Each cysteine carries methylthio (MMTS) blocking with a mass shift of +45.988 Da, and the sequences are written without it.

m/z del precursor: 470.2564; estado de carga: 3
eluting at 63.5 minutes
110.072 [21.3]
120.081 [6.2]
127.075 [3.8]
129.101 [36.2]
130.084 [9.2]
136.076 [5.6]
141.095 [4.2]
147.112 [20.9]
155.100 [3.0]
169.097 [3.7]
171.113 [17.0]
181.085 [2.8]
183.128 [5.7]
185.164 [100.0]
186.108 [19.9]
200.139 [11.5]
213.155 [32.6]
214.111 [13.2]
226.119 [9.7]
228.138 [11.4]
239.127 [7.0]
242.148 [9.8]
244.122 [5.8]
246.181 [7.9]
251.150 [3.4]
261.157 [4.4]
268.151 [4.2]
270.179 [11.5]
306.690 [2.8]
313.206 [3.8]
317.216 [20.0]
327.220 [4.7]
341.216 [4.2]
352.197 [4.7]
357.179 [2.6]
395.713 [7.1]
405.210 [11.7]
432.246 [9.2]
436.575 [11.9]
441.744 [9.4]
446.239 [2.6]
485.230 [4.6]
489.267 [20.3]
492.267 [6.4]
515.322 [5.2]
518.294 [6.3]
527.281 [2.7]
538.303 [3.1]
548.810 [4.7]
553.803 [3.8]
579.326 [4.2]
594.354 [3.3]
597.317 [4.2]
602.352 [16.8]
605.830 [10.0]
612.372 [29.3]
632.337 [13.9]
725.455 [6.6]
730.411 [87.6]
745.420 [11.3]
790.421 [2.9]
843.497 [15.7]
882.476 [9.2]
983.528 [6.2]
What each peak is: 147.112 [y1 +K]; 261.157 [y2 +N]; 405.210 [y4 +SG]; 518.294 [y5 +L]; 632.337 [y6 +N]; 745.420 [y7 +L]; 882.476 [y8 +H]; 441.744 [y8(2+)]; 983.528 [y9 +T]; 492.267 [y9(2+)]; 548.810 [y10(2+) +L]; 605.830 [y11(2+) +N]; 436.575 [y12(3+) +P]; 527.281 [b5]; 446.239 [b8(2+) +HLN]; 129.101 [y1-H2O]; 597.317 [y11-NH3(2+)]; 171.113 [a2]; 341.216 [internal-LNL]; 352.197 [internal-LTH]; 110.072 [imm(H)]
First choice: TPNLTHLNLSGNK, probability 99%
Calculated monoisotopic mass: 1407.7470 Da
Share of listed intensity explained: 29%
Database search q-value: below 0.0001

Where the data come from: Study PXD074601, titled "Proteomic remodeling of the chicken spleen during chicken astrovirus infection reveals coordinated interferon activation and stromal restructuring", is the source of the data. organism=Gallus gallus. Conditions of this sample: strain: specific-pathogen-free White Leghorn; material: spleen; time: 4 days post-infection. Digestion of the proteins employed trypsin. MS/MS acquired on Q Exactive.